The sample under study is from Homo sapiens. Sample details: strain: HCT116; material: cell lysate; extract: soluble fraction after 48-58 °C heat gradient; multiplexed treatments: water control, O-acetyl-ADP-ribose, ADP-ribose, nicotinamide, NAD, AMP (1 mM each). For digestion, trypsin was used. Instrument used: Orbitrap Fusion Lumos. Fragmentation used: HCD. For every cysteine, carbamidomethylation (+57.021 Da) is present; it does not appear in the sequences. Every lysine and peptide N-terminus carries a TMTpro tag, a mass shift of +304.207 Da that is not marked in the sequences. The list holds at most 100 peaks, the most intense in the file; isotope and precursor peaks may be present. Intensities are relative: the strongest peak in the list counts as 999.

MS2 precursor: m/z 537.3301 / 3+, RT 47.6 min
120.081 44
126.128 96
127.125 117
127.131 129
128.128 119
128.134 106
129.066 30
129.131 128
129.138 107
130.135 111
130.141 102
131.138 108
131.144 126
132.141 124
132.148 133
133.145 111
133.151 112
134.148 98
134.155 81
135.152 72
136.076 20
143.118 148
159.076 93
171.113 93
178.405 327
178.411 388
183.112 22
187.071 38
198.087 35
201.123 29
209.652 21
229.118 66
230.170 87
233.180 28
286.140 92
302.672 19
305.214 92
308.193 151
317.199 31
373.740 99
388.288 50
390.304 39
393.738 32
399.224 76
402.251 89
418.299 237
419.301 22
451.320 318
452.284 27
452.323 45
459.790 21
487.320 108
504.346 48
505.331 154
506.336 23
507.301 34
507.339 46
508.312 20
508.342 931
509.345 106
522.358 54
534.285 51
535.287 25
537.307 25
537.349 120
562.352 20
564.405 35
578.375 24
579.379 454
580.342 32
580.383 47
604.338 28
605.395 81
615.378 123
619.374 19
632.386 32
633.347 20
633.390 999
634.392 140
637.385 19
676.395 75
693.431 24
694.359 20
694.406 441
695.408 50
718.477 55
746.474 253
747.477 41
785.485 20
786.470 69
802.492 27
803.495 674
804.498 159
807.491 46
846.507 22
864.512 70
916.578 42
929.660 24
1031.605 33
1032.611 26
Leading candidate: LSQLGLDAGK (near certain, 99%)
Modified residues: only the fixed ones
Calculated monoisotopic mass: 1608.9696 Da
Explained intensity: 80%
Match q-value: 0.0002
From protein: TGF-beta-activated kinase 1 and MAP3K7-binding protein 1 (TAB1, Q15750)
Precursor neutral mass: 1608.968 Da
Order not fixed by the main ion series: none
Peak annotations:
126.128 → reporter ion
127.125 → reporter ion
127.131 → reporter ion
128.128 → reporter ion
128.134 → reporter ion
129.066 → internal AG
129.131 → reporter ion
129.138 → reporter ion
130.135 → reporter ion
130.141 → reporter ion
131.138 → reporter ion
131.144 → reporter ion
132.141 → reporter ion
132.148 → reporter ion
133.145 → reporter ion
133.151 → reporter ion
134.148 → reporter ion
134.155 → reporter ion
135.152 → reporter ion
143.118 → internal LG-CO
159.076 → internal DA-CO
171.113 → internal LG
187.071 → internal DA
201.123 → internal LD-CO
229.118 → internal LD
286.140 → internal GLD
305.214 → intact tag
390.304 → a(1)
399.224 → internal LGLD
418.299 → b(1)
419.301 → b(1) iso1
451.320 → y(1)
452.323 → y(1) iso1
487.320 → b(2)-H2O
505.331 → b(2)
506.336 → b(2) iso1
508.342 → y(2)
509.345 → y(2) iso1
562.352 → y(3)-NH3
579.379 → y(3)
580.383 → y(3) iso1
605.395 → a(3)
615.378 → b(3)-H2O
633.390 → b(3)
634.392 → b(3) iso1
676.395 → y(4)-H2O
694.406 → y(4)
695.408 → y(4) iso1
718.477 → a(4)
746.474 → b(4)
747.477 → b(4) iso1
785.485 → b(5)-H2O
786.470 → b(5)-NH3
803.495 → b(5)
804.498 → b(5) iso1
807.491 → y(5)
846.507 → y(6)-H2O
864.512 → y(6)
916.578 → b(6)
1031.605 → b(7)
1032.611 → b(7) iso1